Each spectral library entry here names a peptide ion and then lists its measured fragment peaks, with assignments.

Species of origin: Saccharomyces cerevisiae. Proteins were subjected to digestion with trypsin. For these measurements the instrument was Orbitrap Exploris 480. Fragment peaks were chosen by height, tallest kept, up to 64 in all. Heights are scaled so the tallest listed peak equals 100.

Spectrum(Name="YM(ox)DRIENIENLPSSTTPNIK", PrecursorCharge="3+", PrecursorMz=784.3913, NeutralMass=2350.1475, mass_to_charge=[105.070, 119.086, 123.080, 125.060, 129.103, 131.086, 133.101, 135.081, 136.076, 141.091, 147.077, 157.100, 165.091, 169.087, 177.091, 179.107, 185.093, 185.133, 193.122, 200.140, 201.127, 219.141, 230.082, 237.148, 243.138, 244.093, 261.157, 263.164, 271.169, 353.220, 456.208, 468.266, 469.704, 471.293, 472.757, 503.733, 512.249, 526.246, 590.768, 620.311, 629.367, 638.350, 647.792, 672.328, 673.390, 704.331, 727.888, 760.420, 824.368, 847.457, 859.450, 938.405, 944.504, 1034.496, 1051.485, 1171.628, 1180.531, 1230.576, 1294.578, 1315.679, 1343.656, 1357.722, 1379.672, 1407.655], height=[7, 6, 8, 6, 6, 12, 9, 7, 10, 6, 7, 8, 6, 6, 10, 7, 7, 6, 8, 6, 6, 6, 5, 5, 6, 9, 6, 8, 6, 5, 7, 6, 13, 36, 33, 8, 19, 9, 14, 5, 7, 6, 9, 7, 6, 16, 9, 18, 13, 24, 7, 37, 100, 6, 17, 15, 16, 8, 24, 8, 6, 7, 9, 12], ann=["", "", "", "", "y1-H2O", "", "", "", "immonium Y", "", "", "", "", "", "", "y3-NH3++", "internal PS", "", "", "", "", "", "", "", "", "internal EN", "", "", "", "", "", "", "b7++", "y4", "y9++", "", "", "b8++", "b9++", "", "", "", "b10++", "", "y6", "b11++", "", "y7", "b6", "y8", "", "b7", "y9", "", "b8", "y11", "b9", "b10-CH4SO", "b10", "", "b11-CH4SO", "", "a11", "b11"])
Est. probability: 99%

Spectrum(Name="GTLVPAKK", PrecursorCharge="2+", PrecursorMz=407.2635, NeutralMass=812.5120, mass_to_charge=[129.102, 130.086, 131.081, 147.113, 159.077, 170.061, 185.165, 200.140, 215.140, 233.861, 254.150, 272.161, 275.209, 297.193, 358.255, 390.910, 415.056, 421.188, 443.296, 542.364, 585.340, 655.449], height=[53, 13, 18, 12, 19, 14, 14, 6, 8, 6, 41, 15, 10, 19, 6, 6, 6, 8, 100, 36, 8, 21], ann=["y1-H2O", "y1-NH3", "a2", "y1", "b2", "", "", "internal AK", "internal TL", "", "b3-H2O", "b3", "y2", "internal PAK", "", "", "", "", "y4", "y5", "", "y6"])
Est. probability: 99%

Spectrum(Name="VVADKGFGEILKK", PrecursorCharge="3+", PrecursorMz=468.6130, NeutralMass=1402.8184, mass_to_charge=[101.071, 102.055, 110.071, 120.081, 129.102, 130.086, 136.076, 147.113, 155.118, 171.149, 173.129, 175.119, 186.125, 187.108, 193.098, 199.144, 200.139, 201.123, 203.104, 226.118, 227.175, 242.186, 260.199, 275.208, 283.147, 287.130, 316.143, 337.125, 354.177, 375.236, 383.677, 418.766, 422.772, 436.193, 456.930, 457.325, 462.268, 478.792, 510.318, 567.825, 587.840, 594.346, 603.349, 609.335, 630.271, 631.283, 651.388, 652.881, 661.340, 687.442, 721.398, 735.486, 772.409, 773.402, 818.405, 830.425, 834.507, 836.521, 846.547, 891.529, 918.505, 931.489, 974.572, 1019.629], height=[6, 9, 27, 54, 100, 20, 53, 35, 9, 57, 28, 19, 7, 7, 7, 11, 30, 14, 6, 14, 7, 9, 6, 13, 5, 15, 7, 10, 6, 11, 12, 7, 5, 9, 7, 8, 27, 6, 26, 7, 7, 8, 39, 27, 8, 5, 6, 22, 6, 9, 7, 12, 6, 7, 6, 16, 9, 7, 9, 36, 5, 7, 6, 5], ann=["", "immonium E", "", "immonium F", "y1-H2O", "y1-NH3", "", "y1", "", "a2", "", "", "", "", "", "b2", "", "", "", "", "", "a3", "", "y2", "", "", "", "", "", "", "", "", "", "", "", "", "", "", "y9++", "y10++", "", "y11-H2O++", "y11++", "", "", "", "", "y12++", "", "y6", "", "", "", "", "", "", "y7", "", "", "y8", "", "", "", "y9"])
Est. probability: 99%

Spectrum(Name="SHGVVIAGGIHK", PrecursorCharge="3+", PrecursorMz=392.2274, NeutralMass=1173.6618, mass_to_charge=[101.071, 102.055, 110.071, 129.066, 129.102, 130.086, 136.075, 147.113, 149.023, 156.077, 157.133, 166.061, 167.034, 173.128, 175.119, 185.129, 185.164, 195.089, 197.103, 204.123, 208.071, 225.098, 226.635, 227.642, 251.150, 256.156, 256.651, 266.160, 271.176, 274.663, 282.119, 284.171, 291.671, 294.155, 299.171, 308.173, 318.694, 322.148, 337.197, 353.194, 362.651, 365.192, 375.213, 381.188, 383.204, 397.255, 408.236, 436.227, 445.219, 452.263, 454.273, 462.246, 476.256, 480.256, 493.284, 494.278, 505.275, 511.299, 564.326, 565.340, 575.331, 582.335, 593.338, 695.422], height=[2, 2, 38, 2, 15, 8, 3, 10, 21, 10, 3, 3, 5, 2, 3, 3, 2, 3, 3, 2, 3, 24, 8, 2, 3, 7, 2, 18, 3, 2, 25, 33, 8, 3, 2, 3, 2, 2, 8, 14, 2, 11, 12, 54, 8, 3, 9, 13, 4, 11, 6, 8, 2, 100, 3, 2, 5, 47, 6, 6, 3, 60, 18, 6], ann=["internal AG-CO", "", "immonium H", "internal AG", "y1-H2O", "y1-NH3", "", "y1", "", "", "internal IA-CO", "", "", "", "", "internal IA", "", "internal HG", "a2", "", "", "b2", "", "y4++", "internal IH", "y5++", "", "y2-H2O", "", "", "b3", "y2", "y6++", "internal HGV", "internal IAGG", "internal GIH", "", "", "", "a4", "", "internal GGIH", "", "b4", "", "y3", "", "", "", "a5", "y4", "b5-H2O", "", "b5", "", "", "", "y5", "", "", "b6-H2O", "y6", "b6", "y7"])
Est. probability: 99%

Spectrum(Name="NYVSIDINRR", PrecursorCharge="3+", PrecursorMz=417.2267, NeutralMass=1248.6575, mass_to_charge=[102.055, 107.049, 110.072, 112.087, 116.071, 120.081, 129.102, 133.086, 136.076, 143.118, 146.060, 173.128, 175.119, 177.112, 183.149, 187.109, 188.071, 191.082, 201.123, 206.111, 213.087, 233.092, 235.145, 237.088, 250.119, 266.151, 273.125, 278.114, 279.677, 288.205, 315.133, 328.206, 337.190, 359.240, 372.231, 378.228, 393.733, 399.234, 400.225, 405.876, 428.238, 437.249, 442.242, 458.310, 477.781, 478.272, 486.783, 501.316, 502.318, 503.320, 541.318, 568.315, 573.306, 601.382, 602.387, 603.389, 605.324, 656.347, 673.377, 717.382, 769.432, 816.462, 856.460, 873.483], height=[5, 4, 3, 5, 3, 6, 8, 34, 35, 4, 6, 17, 20, 14, 3, 3, 3, 4, 10, 3, 4, 10, 4, 3, 33, 4, 4, 4, 38, 4, 8, 4, 9, 11, 26, 4, 13, 3, 8, 5, 6, 100, 3, 5, 4, 3, 68, 8, 13, 18, 4, 10, 9, 3, 4, 5, 4, 16, 3, 3, 3, 3, 8, 3], ann=["", "", "", "immonium R-NH3", "", "", "", "", "immonium Y", "", "", "internal SI-CO", "y1", "", "", "internal VS", "", "", "internal SI", "", "", "", "", "", "a2", "", "", "b2", "y4++", "", "", "", "y5++", "", "", "", "y6++", "", "", "", "y3-NH3", "y7++", "", "", "y8-H2O++", "y8-NH3++", "y8++", "", "", "", "y4-NH3", "y9++", "", "", "", "", "", "y5-NH3", "y5", "", "y6-NH3", "", "y7-NH3", "y7"])
Est. probability: 99%